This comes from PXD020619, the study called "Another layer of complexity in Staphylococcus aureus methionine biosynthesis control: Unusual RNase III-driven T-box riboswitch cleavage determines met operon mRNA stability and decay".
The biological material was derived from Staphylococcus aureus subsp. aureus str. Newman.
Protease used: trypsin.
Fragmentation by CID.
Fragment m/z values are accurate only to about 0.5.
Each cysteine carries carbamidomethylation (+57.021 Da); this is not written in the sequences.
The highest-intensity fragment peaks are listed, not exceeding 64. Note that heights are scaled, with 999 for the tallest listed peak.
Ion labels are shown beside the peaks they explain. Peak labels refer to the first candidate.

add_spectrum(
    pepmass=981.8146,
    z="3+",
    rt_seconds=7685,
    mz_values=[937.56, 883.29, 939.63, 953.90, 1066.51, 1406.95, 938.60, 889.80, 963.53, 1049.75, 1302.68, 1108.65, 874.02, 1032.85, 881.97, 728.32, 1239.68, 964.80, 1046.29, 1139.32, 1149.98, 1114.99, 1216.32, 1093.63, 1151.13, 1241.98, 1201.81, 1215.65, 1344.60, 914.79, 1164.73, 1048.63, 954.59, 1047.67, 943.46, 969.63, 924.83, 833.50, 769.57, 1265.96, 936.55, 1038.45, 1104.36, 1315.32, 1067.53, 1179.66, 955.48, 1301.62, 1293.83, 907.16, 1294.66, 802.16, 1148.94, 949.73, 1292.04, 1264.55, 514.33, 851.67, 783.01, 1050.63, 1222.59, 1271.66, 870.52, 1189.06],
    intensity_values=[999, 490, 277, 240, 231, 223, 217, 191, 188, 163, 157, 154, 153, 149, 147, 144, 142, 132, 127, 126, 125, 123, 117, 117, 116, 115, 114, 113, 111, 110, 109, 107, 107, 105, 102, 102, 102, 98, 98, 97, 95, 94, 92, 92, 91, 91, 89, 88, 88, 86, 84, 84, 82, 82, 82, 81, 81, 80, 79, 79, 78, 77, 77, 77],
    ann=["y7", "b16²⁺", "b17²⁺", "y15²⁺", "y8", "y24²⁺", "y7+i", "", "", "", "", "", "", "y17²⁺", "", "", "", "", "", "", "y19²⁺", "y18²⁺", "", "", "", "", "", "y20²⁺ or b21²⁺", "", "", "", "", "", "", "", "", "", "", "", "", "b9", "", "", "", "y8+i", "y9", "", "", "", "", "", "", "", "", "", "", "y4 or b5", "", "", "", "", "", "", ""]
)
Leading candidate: MGLLVMAYGTPYK(+8)ESDIEPYYTDIR(+10)
Certainty: almost certain
Share of listed intensity explained: 40%
Bond coverage: 9 of 24
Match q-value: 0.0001
From protein: Coproporphyrin III ferrochelatase (cpfC, P64124)
Residues: 5-29
Organism: Staphylococcus aureus
Order not fixed by the main ion series: G2-M6, P11-D16, P19-R25